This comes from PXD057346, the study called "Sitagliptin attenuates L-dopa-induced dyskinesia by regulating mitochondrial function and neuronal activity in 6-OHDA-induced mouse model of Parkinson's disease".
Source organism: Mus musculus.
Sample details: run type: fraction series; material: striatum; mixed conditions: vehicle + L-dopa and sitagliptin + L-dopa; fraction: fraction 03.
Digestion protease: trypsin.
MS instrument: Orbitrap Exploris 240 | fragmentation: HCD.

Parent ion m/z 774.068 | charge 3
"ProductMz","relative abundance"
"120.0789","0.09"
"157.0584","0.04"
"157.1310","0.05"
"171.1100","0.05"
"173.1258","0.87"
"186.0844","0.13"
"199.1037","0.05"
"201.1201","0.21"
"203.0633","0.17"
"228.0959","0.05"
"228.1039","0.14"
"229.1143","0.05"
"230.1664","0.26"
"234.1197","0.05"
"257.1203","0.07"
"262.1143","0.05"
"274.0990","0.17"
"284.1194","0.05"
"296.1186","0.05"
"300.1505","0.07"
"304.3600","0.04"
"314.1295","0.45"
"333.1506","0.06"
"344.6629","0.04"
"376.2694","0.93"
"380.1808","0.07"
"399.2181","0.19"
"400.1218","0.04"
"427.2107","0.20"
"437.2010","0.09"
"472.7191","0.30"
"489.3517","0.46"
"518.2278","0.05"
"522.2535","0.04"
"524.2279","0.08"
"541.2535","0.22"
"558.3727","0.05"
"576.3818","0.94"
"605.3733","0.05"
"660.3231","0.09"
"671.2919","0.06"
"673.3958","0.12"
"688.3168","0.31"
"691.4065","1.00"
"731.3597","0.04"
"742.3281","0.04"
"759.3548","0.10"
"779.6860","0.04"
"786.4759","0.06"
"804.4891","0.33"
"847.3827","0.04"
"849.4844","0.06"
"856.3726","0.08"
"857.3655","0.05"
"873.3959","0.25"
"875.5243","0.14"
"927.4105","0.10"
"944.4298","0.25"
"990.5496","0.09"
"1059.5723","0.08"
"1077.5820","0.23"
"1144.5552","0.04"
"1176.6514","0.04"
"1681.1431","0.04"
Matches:
1) TVPTDINFANAVSDALDSLK[+229.1629], probability 99%
Modified residues: a TMT 6/10/11-plex tag on K20
Calculated mass: 2319.2161 Da
Intensity explained: 77%
Backbone bonds with an ion: 11 of 19
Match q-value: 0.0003
Precursor neutral mass: 2319.182 Da
Order taken from the database: T1-V2, P3-T4, D5-A11
Annotated peaks: 120.0789 = F immonium; 171.1100 = AV internal; 173.1258 = a2+; 186.0844 = AN internal; 199.1037 = PT internal; 201.1201 = b2+; 203.0633 = SD internal; 229.1143 = DI internal; 230.1664 = cleaved tag; 234.1197 = NF-CO internal; 257.1203 = ANA internal; 262.1143 = NF internal; 274.0990 = SDA internal; 296.1186 = PTD-H2O internal; 300.1505 = DAL internal; 314.1295 = PTD internal; 333.1506 = NFA internal; 376.2694 = y1+; 399.2181 = b4+; 427.2107 = PTDI internal; 489.3517 = y2+; 541.2535 = PTDIN internal; 558.3727 = y3-H2O+; 576.3818 = y3+; 673.3958 = y4-H2O+; 688.3168 = PTDINF internal; 691.4065 = y4+; 786.4759 = y5-H2O+; 804.4891 = y5+; 875.5243 = y6+; 990.5496 = y7+; 1059.5723 = y8-H2O+; 1077.5820 = y8+; 1176.6514 = y9+